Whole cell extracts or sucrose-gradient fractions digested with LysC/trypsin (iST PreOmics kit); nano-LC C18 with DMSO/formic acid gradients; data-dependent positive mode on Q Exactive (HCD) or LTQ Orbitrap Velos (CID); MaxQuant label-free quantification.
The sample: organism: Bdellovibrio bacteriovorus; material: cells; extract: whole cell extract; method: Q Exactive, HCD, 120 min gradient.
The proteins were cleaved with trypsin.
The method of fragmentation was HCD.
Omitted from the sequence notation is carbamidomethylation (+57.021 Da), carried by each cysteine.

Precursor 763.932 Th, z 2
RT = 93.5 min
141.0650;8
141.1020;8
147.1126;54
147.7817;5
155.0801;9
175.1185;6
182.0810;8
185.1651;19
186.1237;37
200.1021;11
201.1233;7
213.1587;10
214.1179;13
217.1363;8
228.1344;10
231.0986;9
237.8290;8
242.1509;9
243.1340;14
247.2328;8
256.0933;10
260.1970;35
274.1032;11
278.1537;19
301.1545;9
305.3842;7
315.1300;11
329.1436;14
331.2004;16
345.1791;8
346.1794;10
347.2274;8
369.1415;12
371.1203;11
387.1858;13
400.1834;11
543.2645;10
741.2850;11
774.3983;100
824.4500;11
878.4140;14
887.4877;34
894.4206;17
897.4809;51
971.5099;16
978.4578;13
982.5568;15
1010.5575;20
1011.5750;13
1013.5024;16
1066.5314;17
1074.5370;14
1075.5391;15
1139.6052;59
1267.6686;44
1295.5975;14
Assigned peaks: y1 at 147.1126, y2 at 260.1970, y7 at 887.4877, b8 at 897.4809, y8-H2O at 982.5568, b9 at 1010.5575, b10 at 1139.6052, b11 at 1267.6686
Candidates, best first: {"ARLEGLEQIEQLK": 0.98}
Mods: none | Share of listed intensity explained: 32% | Bond coverage: 6 of 12 | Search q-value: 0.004 | Protein: Endonuclease MutS2 (mutS2, A0A150WF87) | Taxon: Bdellovibrio bacteriovorus | Order taken from the database: A1-L6, E7-Q8